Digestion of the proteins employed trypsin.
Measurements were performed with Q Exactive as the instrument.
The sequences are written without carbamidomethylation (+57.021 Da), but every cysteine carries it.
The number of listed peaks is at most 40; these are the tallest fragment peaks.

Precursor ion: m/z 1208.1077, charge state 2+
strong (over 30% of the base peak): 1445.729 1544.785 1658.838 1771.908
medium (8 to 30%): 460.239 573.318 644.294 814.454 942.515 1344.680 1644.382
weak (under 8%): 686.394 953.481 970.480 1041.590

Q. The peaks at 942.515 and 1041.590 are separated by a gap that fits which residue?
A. For a gap of 99.075, the match is valine (V), with residue mass 99.068.

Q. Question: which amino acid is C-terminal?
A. Arginine, R.

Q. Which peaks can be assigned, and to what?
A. 573.318 is y5, 686.394 is y6, 814.454 is y7, 942.515 is y8, 1041.590 is y9, 1344.680 is y11, 1445.729 is y12, 1544.785 is y13, 1658.838 is y14, 1771.908 is y15, 644.294 is b6, 970.480 is b9

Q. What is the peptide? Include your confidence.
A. DTLGQEINVTCE[Methyl]VQQLLGNNR
Certainty: 90%
Could also be: none in contention

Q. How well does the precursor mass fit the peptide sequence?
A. The computed m/z is 1208.1003; the error is therefore +6.2 ppm.

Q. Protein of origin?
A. ATP synthase subunit beta, chloroplastic (atpB, P19366), residues 53 to 73.

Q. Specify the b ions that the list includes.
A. b6 and b9.